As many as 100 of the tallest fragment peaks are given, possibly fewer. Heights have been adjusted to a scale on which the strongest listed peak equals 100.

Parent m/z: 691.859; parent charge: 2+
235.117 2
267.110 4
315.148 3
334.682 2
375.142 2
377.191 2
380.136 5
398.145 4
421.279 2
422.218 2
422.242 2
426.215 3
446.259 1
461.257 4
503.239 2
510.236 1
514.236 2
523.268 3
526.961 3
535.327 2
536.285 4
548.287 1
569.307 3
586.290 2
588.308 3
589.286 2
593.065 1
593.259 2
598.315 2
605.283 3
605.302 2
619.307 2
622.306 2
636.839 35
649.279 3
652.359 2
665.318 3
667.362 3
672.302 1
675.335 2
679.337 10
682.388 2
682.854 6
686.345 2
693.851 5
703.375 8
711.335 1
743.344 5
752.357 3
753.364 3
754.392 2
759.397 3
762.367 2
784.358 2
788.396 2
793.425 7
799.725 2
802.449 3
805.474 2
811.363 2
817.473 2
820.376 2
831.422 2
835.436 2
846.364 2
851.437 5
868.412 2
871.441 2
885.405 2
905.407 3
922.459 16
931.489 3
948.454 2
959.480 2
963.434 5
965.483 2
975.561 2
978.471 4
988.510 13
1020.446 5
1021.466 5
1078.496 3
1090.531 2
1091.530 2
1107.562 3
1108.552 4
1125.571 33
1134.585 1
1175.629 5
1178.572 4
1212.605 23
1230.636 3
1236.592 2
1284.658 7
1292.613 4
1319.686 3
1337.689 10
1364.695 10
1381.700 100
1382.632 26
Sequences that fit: {"(cam)-ISHGEVLEWQK": "85%"}
Mods: carbamidomethylation on the N-terminus
Theoretical neutral mass: 1381.6990 Da
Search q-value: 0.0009
Species: Mus musculus
Marked peaks:
| m/z | ion |
|---|---|
| 377.191 | b3-H2O |
| 461.257 | y3 |
| 682.854 | precursor-H2O++ |
| 686.345 | y5-NH3 |
| 703.375 | y5 |
| 793.425 | b7 |
| 802.449 | y6 |
| 922.459 | b8 |
| 931.489 | y7 |
| 988.510 | y8 |
| 1090.531 | b9-H2O |
| 1091.530 | b9-H2O isotope |
| 1107.562 | y9-H2O |
| 1108.552 | b9 |
| 1125.571 | y9 |
| 1212.605 | y10 |
| 1236.592 | b10 |

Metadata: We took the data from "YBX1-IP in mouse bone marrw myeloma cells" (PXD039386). Biological source: Mus musculus. Proteins were proteolysed with trypsin. Which instrument and fragmentation? Q Exactive HF and CID.